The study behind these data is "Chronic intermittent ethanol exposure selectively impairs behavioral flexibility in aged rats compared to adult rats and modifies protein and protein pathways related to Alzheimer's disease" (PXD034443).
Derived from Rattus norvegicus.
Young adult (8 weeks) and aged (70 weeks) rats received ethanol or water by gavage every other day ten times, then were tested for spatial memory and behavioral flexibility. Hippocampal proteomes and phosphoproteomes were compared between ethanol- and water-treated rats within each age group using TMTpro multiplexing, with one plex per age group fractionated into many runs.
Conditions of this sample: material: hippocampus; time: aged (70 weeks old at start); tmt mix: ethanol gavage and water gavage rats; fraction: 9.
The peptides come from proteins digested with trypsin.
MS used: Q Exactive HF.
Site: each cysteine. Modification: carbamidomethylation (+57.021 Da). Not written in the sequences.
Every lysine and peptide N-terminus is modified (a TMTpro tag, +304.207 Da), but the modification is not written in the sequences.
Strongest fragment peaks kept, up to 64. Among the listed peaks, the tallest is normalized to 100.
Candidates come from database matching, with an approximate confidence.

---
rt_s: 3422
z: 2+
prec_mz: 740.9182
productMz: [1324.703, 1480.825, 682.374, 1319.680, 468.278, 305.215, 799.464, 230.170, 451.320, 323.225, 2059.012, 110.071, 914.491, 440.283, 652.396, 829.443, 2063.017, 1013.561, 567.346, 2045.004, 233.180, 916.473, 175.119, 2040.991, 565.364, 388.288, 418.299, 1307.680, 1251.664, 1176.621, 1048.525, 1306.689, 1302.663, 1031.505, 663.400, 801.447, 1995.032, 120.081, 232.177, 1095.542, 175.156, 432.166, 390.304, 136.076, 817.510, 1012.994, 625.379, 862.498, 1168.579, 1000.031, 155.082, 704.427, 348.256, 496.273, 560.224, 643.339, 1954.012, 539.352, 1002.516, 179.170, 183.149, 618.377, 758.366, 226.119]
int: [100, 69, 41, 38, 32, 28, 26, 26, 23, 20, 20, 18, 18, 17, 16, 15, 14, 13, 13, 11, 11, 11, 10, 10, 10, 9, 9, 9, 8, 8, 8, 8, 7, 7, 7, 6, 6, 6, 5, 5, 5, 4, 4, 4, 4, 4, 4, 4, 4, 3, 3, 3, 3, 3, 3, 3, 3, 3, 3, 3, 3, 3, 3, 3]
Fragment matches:
- 120.081: imm(F)
- 136.076: imm(Y)
- 305.215: whole tag
- 440.283: a1
- 451.320: y1
- 468.278: b1
- 539.352: a2
- 565.364: y2
- 567.346: b2
- 652.396: y3
- 682.374: b3
- 799.464: y4
- 801.447: a4
- 829.443: b4
- 914.491: y5
- 916.473: b5
- 1013.561: y6
- 1480.825: precursor
Interpretation: YVDFSNK
Conf.: 0.99
Mods: only the fixed ones | Molecular formula: C56[13C]14H107N11[15N]4O19 | Calculated monoisotopic mass: 1479.8219 Da | Precursor mass error: -0.0 ppm | Backbone bonds with an ion: 6 of 6 | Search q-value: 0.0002 | Neutral mass: 1479.822 Da | Residues whose order the peaks leave open: none